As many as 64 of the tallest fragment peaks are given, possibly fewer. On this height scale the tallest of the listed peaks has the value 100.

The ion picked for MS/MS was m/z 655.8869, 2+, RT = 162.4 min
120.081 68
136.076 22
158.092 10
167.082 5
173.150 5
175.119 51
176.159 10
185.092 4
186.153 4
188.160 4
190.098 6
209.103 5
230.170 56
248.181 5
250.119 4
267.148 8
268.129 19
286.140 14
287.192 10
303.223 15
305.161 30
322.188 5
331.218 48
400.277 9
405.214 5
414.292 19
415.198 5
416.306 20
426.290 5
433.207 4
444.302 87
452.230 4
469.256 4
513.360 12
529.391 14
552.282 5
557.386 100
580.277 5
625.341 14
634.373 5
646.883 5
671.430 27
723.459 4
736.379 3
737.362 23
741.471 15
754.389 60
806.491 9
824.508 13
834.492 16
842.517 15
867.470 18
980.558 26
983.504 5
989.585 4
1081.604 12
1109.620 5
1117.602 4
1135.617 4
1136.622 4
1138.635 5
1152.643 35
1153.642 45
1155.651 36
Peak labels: 557.386 b3, 444.302 b2, 120.081 imm F, 754.389 y6, 230.170 cleaved tag, 175.119 y1, 331.218 b1, 305.161 y2-NH3, 980.558 y8, 737.362 y6-NH3, 416.306 a2, 268.129 PST-H2O internal, 867.470 y7, 303.223 a1, 842.517 b6, 741.471 b5, 286.140 PST internal, 529.391 a3, 824.508 b6-H2O, 158.092 y1-NH3, 167.082 PS-H2O internal, 580.277 PSTFF internal, 322.188 y2, 646.883 p-H2O++, 426.290 b2-H2O, 452.230 y3-NH3, 469.256 y3, 989.585 b7, 185.092 PS internal, 433.207 PSTF internal, 723.459 b5-H2O, 736.379 y6-H2O
Putative peptide: [+229.1629]-TLIPSTFFR, almost certain, 99%
Chemical formula: C60[13C]4H100N13[15N]O15 | Bond coverage: 7 of 8 | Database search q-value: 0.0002 | Protein's organism: Homo sapiens

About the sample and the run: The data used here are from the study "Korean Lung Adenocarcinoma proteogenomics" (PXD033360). Sample from Homo sapiens. The peptides come from proteins digested with trypsin. Instrument: Q Exactive, HCD.